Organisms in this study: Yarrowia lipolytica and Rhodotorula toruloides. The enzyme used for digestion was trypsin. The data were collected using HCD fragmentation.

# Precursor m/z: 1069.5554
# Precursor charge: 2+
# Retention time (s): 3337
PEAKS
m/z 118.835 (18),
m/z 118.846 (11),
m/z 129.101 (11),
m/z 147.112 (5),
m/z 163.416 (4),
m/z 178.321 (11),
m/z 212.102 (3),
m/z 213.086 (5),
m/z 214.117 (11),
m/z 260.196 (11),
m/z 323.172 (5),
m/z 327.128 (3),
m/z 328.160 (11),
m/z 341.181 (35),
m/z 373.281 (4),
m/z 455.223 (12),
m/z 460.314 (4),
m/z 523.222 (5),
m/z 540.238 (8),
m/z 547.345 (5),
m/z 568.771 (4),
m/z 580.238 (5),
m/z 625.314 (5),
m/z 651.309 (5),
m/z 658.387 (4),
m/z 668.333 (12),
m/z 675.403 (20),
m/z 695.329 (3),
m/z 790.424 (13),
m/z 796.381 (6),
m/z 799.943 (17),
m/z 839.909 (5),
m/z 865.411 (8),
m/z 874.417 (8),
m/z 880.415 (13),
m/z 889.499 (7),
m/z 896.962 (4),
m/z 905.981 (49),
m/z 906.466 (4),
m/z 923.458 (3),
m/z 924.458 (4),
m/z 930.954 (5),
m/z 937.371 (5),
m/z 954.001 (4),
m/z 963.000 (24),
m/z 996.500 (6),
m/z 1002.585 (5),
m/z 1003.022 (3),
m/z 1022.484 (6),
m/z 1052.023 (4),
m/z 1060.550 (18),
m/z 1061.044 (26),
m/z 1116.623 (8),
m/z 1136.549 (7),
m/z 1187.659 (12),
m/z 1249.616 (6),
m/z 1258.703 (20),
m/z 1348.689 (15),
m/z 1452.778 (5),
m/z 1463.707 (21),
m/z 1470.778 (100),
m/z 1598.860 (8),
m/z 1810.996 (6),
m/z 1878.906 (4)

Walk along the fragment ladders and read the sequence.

For precursor m/z 1069.5554 and charge 2+: neutral mass 2137.096 Da.

y ions read from the C-terminal end; the starting point is water plus a proton (19.018):
y1 147.112: +128.094 = K
y2 260.196: +113.084 = L/I
y3 373.281: +113.085 = L/I
y4 460.314: +87.033 = S
y5 547.345: +87.031 = S
y6 675.403: +128.058 = Q
y7 790.424: +115.021 = D
y8 889.499: +99.075 = V
y9 1002.585: +113.086 = L/I
y10 1116.623: +114.038 = N
y11 1187.659: +71.036 = A
y12 1258.703: +71.044 = A
y14 1470.778: +212.075 = a gap that could be D + P
y15 1598.860: +128.082 = K
MH+ minus the last y ion: 539.24 = an unresolved gap

b ladder, starting at 1.007 for a proton, read from the N-terminus:
b2 214.117: +213.110 = a gap that could be G + R, or N + V
b3 328.160: +114.043 = N
b5 540.238: +212.078 = a gap that could be D + P
b6 668.333: +128.095 = K
b8 880.415: +212.082 = a gap that could be D + P
b10 1022.484: +142.069 = maybe A + A
b12 1249.616: +227.132 = a gap that could be A + R, or L/I + N, or Q + V
b13 1348.689: +99.073 = V
b14 1463.707: +115.018 = D
b? 1878.906: +415.199 = an unresolved gap
What is left from the last b ion to MH+ less water: 241.19 = a gap that could be K + L/I

That gives [213.110 Da]N[212.078 Da]K[212.082 Da]AANLVDQSSLLK; these steps do not settle the rest. Each L may be isoleucine.

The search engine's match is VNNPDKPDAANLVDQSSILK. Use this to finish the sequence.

The gap of 213.110 is VN, calculated 213.111.
The gap of 212.078 is PD, calculated 212.080.
The gap of 212.082 is PD, calculated 212.080.
Its calculated mass is 2137.102 Da, and the precursor gives 2137.096.

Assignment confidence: almost certain, 99%
Peaks accounted for: y_1+ = 147.112 | y_2+ = 260.196 | y_3+ = 373.281 | y_4+ = 460.314 | y_5+ = 547.345 | y_6+ = 675.403 | y_7+ = 790.424 | y_8+ = 889.499 | y_9+ = 1002.585 | y_10+ = 1116.623 | y_11+ = 1187.659 | y_12+ = 1258.703 | y_14+ = 1470.778 | y_15+ = 1598.860 | y_15++ = 799.943 | y_17++ = 905.981 | y_18++ = 963.000 | b_2+ = 214.117 | b_3+ = 328.160 | b_5+ = 540.238 | b_6+ = 668.333 | b_8+ = 880.415 | b_10+ = 1022.484 | b_11+ = 1136.549 | b_11++ = 568.771 | b_12+ = 1249.616 | b_12++ = 625.314 | b_13+ = 1348.689 | b_14+ = 1463.707 | b_15++ = 796.381 | b_16++ = 839.909 | b_18+ = 1878.906 | b_19++ = 996.500 | y_1-H2O+ = 129.101 | y_6-NH3+ = 658.387 | y_14-H2O+ = 1452.778 | y_17-H2O++ = 896.962 | y_18-H2O++ = 954.001 | b_5-NH3+ = 523.222 | b_6-NH3+ = 651.309 | b_17-H2O++ = 874.417 | b_18-H2O++ = 930.954 | precursor-H2O++ = 1060.550 | precursor-NH3++ = 1061.044 | int NP = 212.102 | int PD = 213.086 | int NPD = 327.128 | int PDK = 341.181 | int NPDK = 455.223